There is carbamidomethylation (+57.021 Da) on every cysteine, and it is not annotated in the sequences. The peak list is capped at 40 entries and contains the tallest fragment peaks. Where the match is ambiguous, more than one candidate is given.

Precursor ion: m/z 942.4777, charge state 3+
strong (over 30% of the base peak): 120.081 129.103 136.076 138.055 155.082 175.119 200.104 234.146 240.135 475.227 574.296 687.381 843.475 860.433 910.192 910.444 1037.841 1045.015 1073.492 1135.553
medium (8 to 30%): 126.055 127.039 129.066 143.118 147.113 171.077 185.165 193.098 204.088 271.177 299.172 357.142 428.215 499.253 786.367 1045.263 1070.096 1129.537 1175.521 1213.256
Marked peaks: 147.113 -> y1 +K, 234.146 -> y2 +S, 1175.521 -> y10, 1135.553 -> y21++, 129.066 -> b2 +AG, 200.104 -> b3 +A, 299.172 -> b4 +V, 428.215 -> b5 +E, 129.103 -> y1-H2O, 271.177 -> a4
Candidates, best first:
1. AGAVEKPTVANVGSQLQHMCGLDIDSK (probable)
Mass error: +9.4 ppm
Explained intensity: 26%
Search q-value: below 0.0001
Residues whose order the peaks leave open: A1-G2, P7-Q17, H18-D25

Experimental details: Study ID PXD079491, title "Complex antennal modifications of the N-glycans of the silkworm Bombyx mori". organism=Bombyx mori. Experimental condition: extract: HILIC glycopeptide enrichment, trypsin in-solution digest. Protein cleavage by trypsin. Mass spectrometer Q Exactive HF, fragmentation HCD.